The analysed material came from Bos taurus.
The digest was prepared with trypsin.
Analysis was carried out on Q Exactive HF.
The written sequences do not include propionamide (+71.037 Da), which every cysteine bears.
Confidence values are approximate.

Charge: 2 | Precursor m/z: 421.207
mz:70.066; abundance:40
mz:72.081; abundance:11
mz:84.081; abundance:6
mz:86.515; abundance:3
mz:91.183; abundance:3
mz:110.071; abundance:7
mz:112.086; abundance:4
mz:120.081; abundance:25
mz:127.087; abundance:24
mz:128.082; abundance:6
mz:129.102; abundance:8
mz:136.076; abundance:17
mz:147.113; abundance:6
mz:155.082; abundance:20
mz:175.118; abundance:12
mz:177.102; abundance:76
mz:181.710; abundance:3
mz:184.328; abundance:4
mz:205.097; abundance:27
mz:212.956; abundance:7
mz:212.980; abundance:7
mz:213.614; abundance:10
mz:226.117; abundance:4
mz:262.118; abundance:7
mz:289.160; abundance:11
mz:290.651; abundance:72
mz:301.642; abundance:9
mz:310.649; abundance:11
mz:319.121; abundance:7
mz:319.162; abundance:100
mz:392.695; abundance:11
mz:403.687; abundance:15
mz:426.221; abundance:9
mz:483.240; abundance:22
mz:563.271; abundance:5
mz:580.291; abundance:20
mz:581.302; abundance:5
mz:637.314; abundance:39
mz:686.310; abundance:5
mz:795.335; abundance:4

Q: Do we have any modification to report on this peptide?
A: None.

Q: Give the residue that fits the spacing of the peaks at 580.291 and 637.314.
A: Here the gap is 57.023, a match for glycine (G) with its residue mass of 57.021.

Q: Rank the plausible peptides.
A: {"GFGPGHNR": "99%"}

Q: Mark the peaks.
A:
- y(6)^2+, 319.162
- a(2), 177.102
- y(5)^2+, 290.651
- imm. P, 70.066
- y(6), 637.314
- b(2), 205.097
- imm. F, 120.081
- internal-GP-CO, 127.087
- y(4), 483.240
- y(5), 580.291
- internal-GP, 155.082
- y(1), 175.118
- y(2), 289.160
- y(7)^2+, 392.695
- y(6)-NH3^2+, 310.649
- y(3), 426.221
- b(3), 262.118
- imm. H, 110.071
- y(5)-NH3, 563.271
- imm. R-NH3, 112.086